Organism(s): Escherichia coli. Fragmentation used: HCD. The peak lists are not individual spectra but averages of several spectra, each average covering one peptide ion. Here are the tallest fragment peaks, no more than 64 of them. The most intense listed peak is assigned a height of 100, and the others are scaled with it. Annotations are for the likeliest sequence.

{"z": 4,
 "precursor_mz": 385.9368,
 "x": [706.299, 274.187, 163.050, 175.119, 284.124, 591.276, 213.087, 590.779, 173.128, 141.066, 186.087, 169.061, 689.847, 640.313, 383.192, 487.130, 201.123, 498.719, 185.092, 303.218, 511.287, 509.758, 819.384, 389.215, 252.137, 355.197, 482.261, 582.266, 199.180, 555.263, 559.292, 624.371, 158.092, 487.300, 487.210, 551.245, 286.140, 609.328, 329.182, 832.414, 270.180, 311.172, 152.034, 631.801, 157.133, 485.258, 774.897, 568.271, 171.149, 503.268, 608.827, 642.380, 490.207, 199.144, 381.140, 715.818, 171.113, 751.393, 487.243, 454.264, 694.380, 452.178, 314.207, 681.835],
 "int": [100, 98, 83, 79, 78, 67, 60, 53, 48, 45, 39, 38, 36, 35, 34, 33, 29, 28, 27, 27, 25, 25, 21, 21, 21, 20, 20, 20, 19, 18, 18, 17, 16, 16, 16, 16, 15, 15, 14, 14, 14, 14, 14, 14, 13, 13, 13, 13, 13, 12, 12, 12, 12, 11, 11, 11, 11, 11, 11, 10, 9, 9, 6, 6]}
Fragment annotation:
- y1-NH3+, 158.092
- a2+, 173.128
- y1+, 175.119
- b2+, 201.123
- y2+, 274.187
- b3+, 314.207
- y3+, 389.215
- y4-NH3+, 487.210
- b5-H3PO4+, 511.287
- y5+, 591.276
- b6-H3PO4+, 624.371
- y6+, 706.299
- y7+, 819.384
Peptide: TVLT[Phospho]NLLDSDDVR
Confidence in the match: high, 95%
Alternatives: nothing close
Modifications: phosphorylation on T4
Explained intensity: 32%
Bonds covered: 8 of 12
Protein match: 3-phosphoshikimate 1-carboxyvinyltransferase (aroA, P0A6D3)
Residues: 39-51
Species: Escherichia coli